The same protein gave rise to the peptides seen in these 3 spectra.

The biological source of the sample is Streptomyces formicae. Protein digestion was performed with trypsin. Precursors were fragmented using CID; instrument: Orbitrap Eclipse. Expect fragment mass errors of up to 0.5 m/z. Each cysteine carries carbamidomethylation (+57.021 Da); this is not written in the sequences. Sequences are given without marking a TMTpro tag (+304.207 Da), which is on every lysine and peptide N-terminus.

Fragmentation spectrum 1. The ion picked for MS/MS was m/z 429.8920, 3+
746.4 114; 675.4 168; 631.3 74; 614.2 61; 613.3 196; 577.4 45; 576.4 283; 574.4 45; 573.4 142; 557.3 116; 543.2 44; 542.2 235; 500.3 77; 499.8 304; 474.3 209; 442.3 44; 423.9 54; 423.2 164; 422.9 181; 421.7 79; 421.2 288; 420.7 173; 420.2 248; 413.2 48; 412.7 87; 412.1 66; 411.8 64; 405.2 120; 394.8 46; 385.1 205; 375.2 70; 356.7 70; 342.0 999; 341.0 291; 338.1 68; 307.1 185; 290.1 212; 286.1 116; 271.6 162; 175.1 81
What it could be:
1) DVGVAHDDR 99%
Interpreted peaks:
175.1	y1
271.6	y4^2
290.1	y2
307.1	y5^2
338.1	b4^2
356.7	y6^2
385.1	y7^2
405.2	y3
420.2	b1
442.3	b6^2
499.8	b7^2
542.2	y4
543.2	y4+i
557.3	b8^2
576.4	b3
577.4	b3+i
613.3	y5
614.2	y5+i
675.4	b4
746.4	b5

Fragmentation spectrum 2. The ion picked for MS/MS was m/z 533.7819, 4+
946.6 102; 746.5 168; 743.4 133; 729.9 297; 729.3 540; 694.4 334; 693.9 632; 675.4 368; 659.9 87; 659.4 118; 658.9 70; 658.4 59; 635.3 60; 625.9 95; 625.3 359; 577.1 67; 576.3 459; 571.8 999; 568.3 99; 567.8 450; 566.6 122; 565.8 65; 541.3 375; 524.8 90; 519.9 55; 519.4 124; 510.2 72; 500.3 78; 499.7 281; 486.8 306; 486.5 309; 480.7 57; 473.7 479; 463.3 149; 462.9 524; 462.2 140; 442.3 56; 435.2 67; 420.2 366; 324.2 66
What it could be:
1) DVGVAHDDRDLAEFLR 99%
Interpreted peaks:
420.2	b1
435.2	y3
442.3	b6^2
463.3	y11^3
486.8	y12^3
499.7	b7^2
510.2	y8^2
519.4	b2
519.9	y13^3
566.6	b13^3
567.8	y9^2
571.8	y15^3
576.3	b3
577.1	b3+i
625.3	y10^2
658.4	b4-17
675.4	b4
693.9	y11^2
729.3	y12^2
746.5	b5

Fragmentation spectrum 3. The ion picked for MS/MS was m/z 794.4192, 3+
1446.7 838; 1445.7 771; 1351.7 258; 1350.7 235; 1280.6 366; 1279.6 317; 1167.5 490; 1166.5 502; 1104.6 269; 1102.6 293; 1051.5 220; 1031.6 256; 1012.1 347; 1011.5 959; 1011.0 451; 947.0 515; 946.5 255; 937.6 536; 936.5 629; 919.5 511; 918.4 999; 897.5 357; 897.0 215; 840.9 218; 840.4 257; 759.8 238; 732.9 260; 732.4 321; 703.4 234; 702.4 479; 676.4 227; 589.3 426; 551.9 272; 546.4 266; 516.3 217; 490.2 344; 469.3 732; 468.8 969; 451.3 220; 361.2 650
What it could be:
1) AGLGEADIALDDPHLVEWR 99%
Interpreted peaks:
361.2	y2
468.8	y7^2
490.2	y3
516.3	b8^2
546.4	b3
551.9	b9^2
589.3	y4
702.4	y5
703.4	y5+i
732.4	b5 or y12^2
840.4	b14^2
897.0	b15^2
918.4	b7 or y16^2
936.5	y7
947.0	b16^2
1011.5	b17^2
1031.6	b8
1051.5	y8
1102.6	b9
1166.5	y9
1279.6	y10
1350.7	y11
1445.7	b12

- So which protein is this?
  Uncharacterized protein (KY5_7420c, A0A291QLJ9).

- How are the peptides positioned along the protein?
  DVGVAHDDR (26-34), DVGVAHDDRDLAEFLR (26-41), AGLGEADIALDDPHLVEWR (43-61).

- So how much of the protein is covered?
  49% coverage, from 35 of 72 residues.